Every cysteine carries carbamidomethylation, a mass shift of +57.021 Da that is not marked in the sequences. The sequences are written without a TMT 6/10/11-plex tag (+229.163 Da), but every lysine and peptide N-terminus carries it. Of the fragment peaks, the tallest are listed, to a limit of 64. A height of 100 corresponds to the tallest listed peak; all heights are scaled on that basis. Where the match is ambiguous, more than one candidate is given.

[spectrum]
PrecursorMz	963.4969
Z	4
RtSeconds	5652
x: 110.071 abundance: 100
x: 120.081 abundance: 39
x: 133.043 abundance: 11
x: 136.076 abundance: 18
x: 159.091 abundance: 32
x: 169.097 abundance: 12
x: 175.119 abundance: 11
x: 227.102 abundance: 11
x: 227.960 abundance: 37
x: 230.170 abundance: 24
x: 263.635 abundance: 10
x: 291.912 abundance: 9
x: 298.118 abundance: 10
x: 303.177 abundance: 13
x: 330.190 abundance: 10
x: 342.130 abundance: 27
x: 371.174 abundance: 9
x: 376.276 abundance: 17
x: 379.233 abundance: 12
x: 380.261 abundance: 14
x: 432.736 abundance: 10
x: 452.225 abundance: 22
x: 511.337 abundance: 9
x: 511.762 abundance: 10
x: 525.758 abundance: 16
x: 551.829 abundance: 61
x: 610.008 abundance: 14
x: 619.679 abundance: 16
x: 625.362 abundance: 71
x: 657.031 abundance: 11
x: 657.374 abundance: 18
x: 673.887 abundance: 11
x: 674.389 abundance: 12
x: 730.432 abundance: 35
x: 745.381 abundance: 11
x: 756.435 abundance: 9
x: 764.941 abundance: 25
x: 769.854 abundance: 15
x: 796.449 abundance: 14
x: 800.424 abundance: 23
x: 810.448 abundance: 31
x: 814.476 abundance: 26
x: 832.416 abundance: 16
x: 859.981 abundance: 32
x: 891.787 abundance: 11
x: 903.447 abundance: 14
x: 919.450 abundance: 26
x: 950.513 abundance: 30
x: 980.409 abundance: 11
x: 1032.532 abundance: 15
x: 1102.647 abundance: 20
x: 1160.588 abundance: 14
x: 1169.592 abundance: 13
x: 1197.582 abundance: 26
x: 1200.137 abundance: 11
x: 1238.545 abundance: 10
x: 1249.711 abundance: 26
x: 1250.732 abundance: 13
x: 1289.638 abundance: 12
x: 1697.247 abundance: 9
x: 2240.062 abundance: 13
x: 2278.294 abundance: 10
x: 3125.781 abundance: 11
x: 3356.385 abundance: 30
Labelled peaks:
175.119 → y1 +R
303.177 → y3 +AG
745.381 → y7
832.416 → y8 +S
919.450 → y9 +S
1032.532 → y10 +L
1160.588 → y11 +Q
1289.638 → y12 +E
380.261 → b3 2+ +KAT
1102.647 → b6 +VED
551.829 → b6 2+
1249.711 → b7 +F
625.362 → b7 2+
673.887 → b8 2+ +P
730.432 → b9 2+ +L
810.448 → b10 2+ +C
859.981 → b11 2+ +V
657.031 → b13 3+ +HL
1200.137 → b17 2+
800.424 → b17 3+
371.174 → int. PLC
110.071 → imm(H)
120.081 → imm(F)
133.043 → imm(C(cam))
136.076 → imm(Y)
230.170 → intact tag
674.389 → b8 2+ iso1
Rank 1: KATVEDFPLCVHLVSDEYEQLSSEALEAGR (near certain)
PTMs: only the fixed ones
Elemental formula: C163[13C]8H270N40[15N]2O56S
Precursor error: +2.2 ppm
Matched intensity: 53%
Residues the ladder does not order: K1-T3, V4-D6, H12-L13, V14-E17, E24-E27, A28-G29

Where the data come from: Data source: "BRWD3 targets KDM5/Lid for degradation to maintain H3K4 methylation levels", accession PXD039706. The origin of the sample is Drosophila melanogaster. Conditions of this sample: material: embryos; time: 18-24 h after egg laying; extract: anti-HA immunoprecipitation; mixed conditions: BRWD3-HA IP and Oregon-R control IP, 3 replicates each. Digestion protease: trypsin. Run on Orbitrap Fusion, fragmented with HCD.